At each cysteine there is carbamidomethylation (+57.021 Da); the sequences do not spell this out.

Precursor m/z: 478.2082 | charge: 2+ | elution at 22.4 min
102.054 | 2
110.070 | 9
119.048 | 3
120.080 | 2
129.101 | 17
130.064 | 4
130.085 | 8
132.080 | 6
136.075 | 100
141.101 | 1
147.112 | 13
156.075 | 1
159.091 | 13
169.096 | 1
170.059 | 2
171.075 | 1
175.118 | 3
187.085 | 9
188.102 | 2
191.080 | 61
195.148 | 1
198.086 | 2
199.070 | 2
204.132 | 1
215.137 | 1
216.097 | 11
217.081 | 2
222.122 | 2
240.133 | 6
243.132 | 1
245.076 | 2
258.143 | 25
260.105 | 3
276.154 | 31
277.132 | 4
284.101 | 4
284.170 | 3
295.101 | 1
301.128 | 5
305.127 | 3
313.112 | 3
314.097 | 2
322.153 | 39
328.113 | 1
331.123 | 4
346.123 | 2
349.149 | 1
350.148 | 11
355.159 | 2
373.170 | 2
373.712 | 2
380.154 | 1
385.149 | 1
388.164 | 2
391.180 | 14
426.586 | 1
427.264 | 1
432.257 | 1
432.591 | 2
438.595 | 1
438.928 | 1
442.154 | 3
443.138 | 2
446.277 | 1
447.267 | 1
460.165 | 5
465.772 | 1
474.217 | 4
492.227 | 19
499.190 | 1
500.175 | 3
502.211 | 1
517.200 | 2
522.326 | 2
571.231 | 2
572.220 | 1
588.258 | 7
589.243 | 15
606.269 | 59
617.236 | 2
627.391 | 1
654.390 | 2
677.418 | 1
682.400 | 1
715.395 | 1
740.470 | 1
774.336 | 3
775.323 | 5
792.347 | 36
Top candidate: YWNTDEK
Confidence: very high, 99%
Competing matches: -
Monoisotopic mass: 954.4083 Da; Precursor mass error: -6.8 ppm; Share of listed intensity explained: 73%; Source protein: peptide-methionine (R)-S-oxide reductase (Fjoh_0270, A5FNB1); Location: 88-94; Taxon: Flavobacterium johnsoniae; Order not shown by the fragments: none
Identified fragments: 147.112 is y1 +K, 276.154 is y2 +E, 391.180 is y3 +D, 492.227 is y4 +T, 606.269 is y5 +N, 792.347 is y6 +W, 350.148 is b2 +YW, 129.101 is y1-H2O, 130.085 is y1-NH3, 258.143 is y2-H2O, 373.170 is y3-H2O, 474.217 is y4-H2O, 588.258 is y5-H2O, 589.243 is y5-NH3, 774.336 is y6-H2O, 775.323 is y6-NH3, 388.164 is y6-NH3++, 322.153 is a2, 188.102 is int. NT-CO, 198.086 is int. NT-H2O, 199.070 is int. TD-H2O, 216.097 is int. NT, 217.081 is int. TD, 245.076 is int. DE, 301.128 is int. WN, 313.112 is int. NTD-H2O, 328.113 is int. TDE-H2O, 331.123 is int. NTD, 346.123 is int. TDE, 460.165 is int. NTDE, 517.200 is int. WNTD, 102.054 is E immonium, 136.075 is Y immonium, 159.091 is W immonium

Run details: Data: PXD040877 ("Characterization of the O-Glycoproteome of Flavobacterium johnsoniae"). This one is from Flavobacterium johnsoniae UW101. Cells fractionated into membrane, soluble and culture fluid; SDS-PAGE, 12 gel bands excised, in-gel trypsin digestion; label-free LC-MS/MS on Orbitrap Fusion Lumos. The sample: strain: UW101; material: soluble fraction; extract: SDS-PAGE gel bands, trypsin digest. Cleaved with trypsin. MS/MS acquired on Orbitrap Fusion Lumos.